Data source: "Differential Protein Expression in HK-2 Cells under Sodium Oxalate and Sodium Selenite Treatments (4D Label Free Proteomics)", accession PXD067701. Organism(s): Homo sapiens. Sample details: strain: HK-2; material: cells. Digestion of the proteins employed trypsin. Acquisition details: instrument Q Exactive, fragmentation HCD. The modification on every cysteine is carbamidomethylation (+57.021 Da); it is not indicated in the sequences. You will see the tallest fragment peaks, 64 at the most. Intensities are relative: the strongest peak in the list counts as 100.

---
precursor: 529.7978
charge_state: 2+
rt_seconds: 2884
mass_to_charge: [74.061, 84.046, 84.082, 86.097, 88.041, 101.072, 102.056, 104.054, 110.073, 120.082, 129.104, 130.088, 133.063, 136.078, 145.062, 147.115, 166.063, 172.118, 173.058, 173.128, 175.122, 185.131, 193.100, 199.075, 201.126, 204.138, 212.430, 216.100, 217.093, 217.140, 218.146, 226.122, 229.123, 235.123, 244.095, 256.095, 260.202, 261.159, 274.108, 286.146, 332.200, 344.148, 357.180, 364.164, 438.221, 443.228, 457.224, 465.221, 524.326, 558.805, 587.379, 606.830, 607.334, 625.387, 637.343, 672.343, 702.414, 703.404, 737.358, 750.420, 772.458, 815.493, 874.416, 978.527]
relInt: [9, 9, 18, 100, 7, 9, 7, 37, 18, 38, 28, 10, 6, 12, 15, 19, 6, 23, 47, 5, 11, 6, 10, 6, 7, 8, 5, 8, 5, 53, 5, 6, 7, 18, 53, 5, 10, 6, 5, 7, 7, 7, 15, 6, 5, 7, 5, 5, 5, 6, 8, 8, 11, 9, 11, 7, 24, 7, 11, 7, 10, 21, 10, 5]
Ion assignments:
147.115  y1
260.202  y2
587.379  y5
702.414  y6
815.493  y7
173.058  b2
244.095  b3
357.180  b4
129.104  y1-H2O
130.088  y1-NH3
88.041  a1
145.062  a2
216.100  a3
344.148  int(DEV)
84.046  E-H2O immonium
84.082  K-NH3 immonium
86.097  L/I immonium
102.056  E immonium
Putative peptide: DGALDEVVLK (prob. 0.99)
Mods: none; Bond coverage: 6 of 9; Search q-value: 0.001; Measured neutral mass: 1057.581 Da